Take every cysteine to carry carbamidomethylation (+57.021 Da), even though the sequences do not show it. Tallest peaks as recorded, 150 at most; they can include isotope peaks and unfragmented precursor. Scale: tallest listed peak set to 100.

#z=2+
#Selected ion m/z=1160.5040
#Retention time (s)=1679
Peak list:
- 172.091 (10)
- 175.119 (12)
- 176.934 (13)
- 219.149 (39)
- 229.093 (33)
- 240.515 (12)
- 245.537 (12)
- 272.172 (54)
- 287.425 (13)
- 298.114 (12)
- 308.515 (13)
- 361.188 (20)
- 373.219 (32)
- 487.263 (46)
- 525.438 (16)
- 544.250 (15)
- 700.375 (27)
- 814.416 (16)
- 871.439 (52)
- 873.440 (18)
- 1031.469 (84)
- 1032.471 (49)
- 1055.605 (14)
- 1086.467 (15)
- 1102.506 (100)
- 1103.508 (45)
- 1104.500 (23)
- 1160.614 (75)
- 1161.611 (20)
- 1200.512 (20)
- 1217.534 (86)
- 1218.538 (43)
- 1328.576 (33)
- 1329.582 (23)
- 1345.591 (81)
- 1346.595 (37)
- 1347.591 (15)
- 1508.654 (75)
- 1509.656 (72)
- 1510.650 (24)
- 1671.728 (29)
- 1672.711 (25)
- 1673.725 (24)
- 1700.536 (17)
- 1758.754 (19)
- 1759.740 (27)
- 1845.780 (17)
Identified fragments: y1+ +R 175.119, y2+ +P 272.172, y3+ +T 373.219, y4+ +N 487.263, y6+ +NV 700.375, y7+ +N 814.416, y8+ +G 871.439, y9+ +C 1031.469, y10+ +A 1102.506, y11+ +D 1217.534, y12+ +Q 1345.591, y13+ +Y 1508.654, y14+ +Y 1671.728, y15+ +S 1758.754, y16+ +S 1845.780, b3+ +FVN 361.188, y12-NH3+ 1328.576, b5-H2O+ 544.250, a2+ 219.149, internal-NN 229.093, y9+ 13C 1032.471, y10+ 13C 1103.508, y11+ 13C 1218.538, y12-NH3+ 13C 1329.582, y12+ 13C 1346.595, y12+ 13C2 1347.591, y13+ 13C 1509.656, y13+ 13C2 1510.650
Ranked matches:
1. FVNNSSYYQDACGNNVNTPR (0.99)
Modified residues: only the fixed ones; Molecular formula: C97H142N30O35S; Matched intensity: 76%; Bonds covered: 16 of 19; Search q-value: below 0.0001; Protein match: YD repeat protein (Fjoh_0606, A5FMC0); Measured neutral mass: 2318.993 Da; Stretches of unproven order: F1-N3, N15-V16

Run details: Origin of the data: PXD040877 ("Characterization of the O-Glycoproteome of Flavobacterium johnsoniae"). Species of origin: Flavobacterium johnsoniae UW101. Experimental condition: strain: UW101; extract: SDS-PAGE gel bands, trypsin digest. Protein digestion was performed with trypsin. Acquired on Orbitrap Fusion Lumos.